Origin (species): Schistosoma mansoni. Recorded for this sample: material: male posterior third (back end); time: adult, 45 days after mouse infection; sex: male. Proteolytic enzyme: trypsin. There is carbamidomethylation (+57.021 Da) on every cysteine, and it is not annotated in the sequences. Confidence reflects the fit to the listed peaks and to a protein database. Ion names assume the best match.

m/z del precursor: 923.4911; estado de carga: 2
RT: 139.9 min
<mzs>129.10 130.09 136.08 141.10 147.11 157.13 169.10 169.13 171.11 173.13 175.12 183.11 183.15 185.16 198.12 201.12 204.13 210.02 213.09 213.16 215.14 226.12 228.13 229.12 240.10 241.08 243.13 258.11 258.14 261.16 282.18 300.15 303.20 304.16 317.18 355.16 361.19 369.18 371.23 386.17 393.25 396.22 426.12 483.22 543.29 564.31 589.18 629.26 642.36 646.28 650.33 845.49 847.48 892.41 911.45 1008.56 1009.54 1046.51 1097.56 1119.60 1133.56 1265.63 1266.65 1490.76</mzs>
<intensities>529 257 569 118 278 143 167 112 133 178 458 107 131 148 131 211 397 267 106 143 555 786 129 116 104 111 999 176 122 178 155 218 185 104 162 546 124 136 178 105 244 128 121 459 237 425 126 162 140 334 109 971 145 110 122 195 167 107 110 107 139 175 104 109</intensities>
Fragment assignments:
147.11: y1 +K
204.13: y2 +G
303.20: y3 +V
564.31: y5 +NF
845.49: y8 +PAI
1008.56: y9 +Y
1490.76: y13
243.13: b2 +IE
129.10: y1-H2O
130.09: y1-NH3
215.14: a2
282.18: internal-PAI
355.16: internal-PQE
361.19: internal-NFV
386.17: internal-QEQ
396.22: internal-PAIN
483.22: internal-PQEQ
543.29: internal-PAINF
642.36: internal-PAINFV
646.28: internal-PQEQY
136.08: Imm-Y
Best hit: IEIPQEQYPAINFVGK (very high)
Modifications: none | Molecular formula: C86H132N20O25 | Calculated mass: 1844.9672 Da | Explained intensity: 52% | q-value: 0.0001 | Order not shown by the fragments: I1-E2, P4-Q7, P9-I11, N12-F13